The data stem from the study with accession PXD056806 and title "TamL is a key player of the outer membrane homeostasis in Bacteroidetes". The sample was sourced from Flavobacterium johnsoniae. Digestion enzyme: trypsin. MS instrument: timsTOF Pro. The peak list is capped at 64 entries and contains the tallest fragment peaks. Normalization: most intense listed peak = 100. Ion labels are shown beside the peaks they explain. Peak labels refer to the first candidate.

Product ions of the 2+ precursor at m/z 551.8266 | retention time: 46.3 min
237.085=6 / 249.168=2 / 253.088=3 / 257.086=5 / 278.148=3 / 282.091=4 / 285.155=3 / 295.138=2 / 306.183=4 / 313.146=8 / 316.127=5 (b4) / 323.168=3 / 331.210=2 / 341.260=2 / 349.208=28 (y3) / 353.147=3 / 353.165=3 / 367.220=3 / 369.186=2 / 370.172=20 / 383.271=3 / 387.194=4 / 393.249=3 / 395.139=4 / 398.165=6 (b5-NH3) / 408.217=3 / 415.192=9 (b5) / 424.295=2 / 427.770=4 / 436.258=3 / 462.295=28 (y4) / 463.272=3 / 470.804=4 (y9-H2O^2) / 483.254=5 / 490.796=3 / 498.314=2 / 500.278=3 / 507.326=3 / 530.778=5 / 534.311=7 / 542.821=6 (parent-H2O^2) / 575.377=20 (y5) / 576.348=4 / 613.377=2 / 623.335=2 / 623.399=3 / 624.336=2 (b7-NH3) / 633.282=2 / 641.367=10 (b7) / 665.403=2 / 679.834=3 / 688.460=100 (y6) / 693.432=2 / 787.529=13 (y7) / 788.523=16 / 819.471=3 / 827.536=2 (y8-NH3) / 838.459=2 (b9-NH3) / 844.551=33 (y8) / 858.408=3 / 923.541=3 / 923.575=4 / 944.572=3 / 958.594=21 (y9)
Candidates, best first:
1. GSNGVILITTK - firm
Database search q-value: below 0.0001